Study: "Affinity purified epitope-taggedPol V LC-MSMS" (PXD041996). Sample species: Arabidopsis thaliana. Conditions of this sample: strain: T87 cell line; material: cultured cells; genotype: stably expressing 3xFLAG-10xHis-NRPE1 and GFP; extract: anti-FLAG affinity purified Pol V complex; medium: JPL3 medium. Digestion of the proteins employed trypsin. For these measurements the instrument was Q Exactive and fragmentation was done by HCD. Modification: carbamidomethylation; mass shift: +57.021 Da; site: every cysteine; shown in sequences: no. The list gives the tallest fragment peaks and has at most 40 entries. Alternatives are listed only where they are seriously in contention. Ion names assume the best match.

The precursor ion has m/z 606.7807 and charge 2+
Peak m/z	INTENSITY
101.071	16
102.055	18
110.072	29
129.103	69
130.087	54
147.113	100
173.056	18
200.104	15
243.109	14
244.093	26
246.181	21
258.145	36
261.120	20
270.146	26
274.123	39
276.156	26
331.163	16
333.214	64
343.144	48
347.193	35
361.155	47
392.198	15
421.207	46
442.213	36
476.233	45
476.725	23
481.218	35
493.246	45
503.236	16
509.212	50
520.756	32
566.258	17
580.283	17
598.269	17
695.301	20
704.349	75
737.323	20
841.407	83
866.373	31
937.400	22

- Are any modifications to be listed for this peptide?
  Negative.

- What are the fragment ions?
  147.113: y1; 276.156: y2; 347.193: y3; 476.233: y4; 704.349: y6; 841.407: y7; 421.207: y7(2+); 520.756: y9(2+); 173.056: b2; 244.093: b3; 509.212: b5; 737.323: b7; 866.373: b8; 937.400: b9; 129.103: y1-H2O; 130.087: y1-NH3; 258.145: y2-H2O; 476.725: y8-NH3(2+); 481.218: a5; 598.269: precursor-NH3(2+); 200.104: int(AQ); 101.071: Q immonium; 102.055: E immonium; 110.072: H immonium

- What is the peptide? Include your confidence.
  GDAQHVEEAEK, probability 99%

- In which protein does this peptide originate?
  Large ribosomal subunit protein uL1z (RPL10AA, Q8VZB9), residues 68 to 78 (other genes whose proteins hold it: 2).

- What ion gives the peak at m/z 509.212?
  That peak, m/z 509.212, is b5: the first 5 residues (GDAQH), charge 1+.

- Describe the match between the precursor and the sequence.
  The mass error is +4.1 ppm, as the calculated m/z is 606.7782.

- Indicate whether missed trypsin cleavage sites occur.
  Missed cleavages: none.